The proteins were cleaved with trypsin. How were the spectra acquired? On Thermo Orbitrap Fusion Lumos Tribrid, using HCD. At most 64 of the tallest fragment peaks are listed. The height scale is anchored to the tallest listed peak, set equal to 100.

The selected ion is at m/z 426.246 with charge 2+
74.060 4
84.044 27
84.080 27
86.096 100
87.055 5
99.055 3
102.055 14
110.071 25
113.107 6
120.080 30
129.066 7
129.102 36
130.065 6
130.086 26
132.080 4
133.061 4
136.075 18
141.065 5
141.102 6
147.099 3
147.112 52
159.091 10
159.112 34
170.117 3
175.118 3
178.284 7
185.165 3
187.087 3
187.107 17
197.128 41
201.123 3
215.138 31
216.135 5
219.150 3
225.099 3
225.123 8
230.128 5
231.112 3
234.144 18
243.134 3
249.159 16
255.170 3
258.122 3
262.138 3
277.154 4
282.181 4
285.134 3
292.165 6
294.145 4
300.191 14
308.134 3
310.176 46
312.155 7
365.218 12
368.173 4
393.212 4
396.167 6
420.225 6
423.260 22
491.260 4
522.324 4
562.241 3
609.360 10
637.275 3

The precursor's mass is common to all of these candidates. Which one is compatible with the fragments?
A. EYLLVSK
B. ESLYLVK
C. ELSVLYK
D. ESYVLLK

ELSVLYK, choice C.

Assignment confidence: almost certain
Marked peaks: 86.096 (immonium L/I) | 147.112 (y1) | 310.176 (y2) | 129.102 (y1-H2O) | 159.112 (internal SV-CO) | 215.138 (a2) | 84.044 (immonium E-H2O) | 84.080 (immonium K-NH3) | 130.086 (y1-NH3) | 423.260 (y3) | 136.075 (immonium Y) | 187.107 (internal SV) | 249.159 (internal LY-CO) | 300.191 (internal LSV) | 102.055 (a1) | 609.360 (y5) | 225.123 (b2-H2O) | 312.155 (b3-H2O) | 292.165 (y2-H2O) | 277.154 (internal LY) | 522.324 (y4) | 282.181 (internal LSV-H2O) | 201.123 (internal LS) | 243.134 (b2)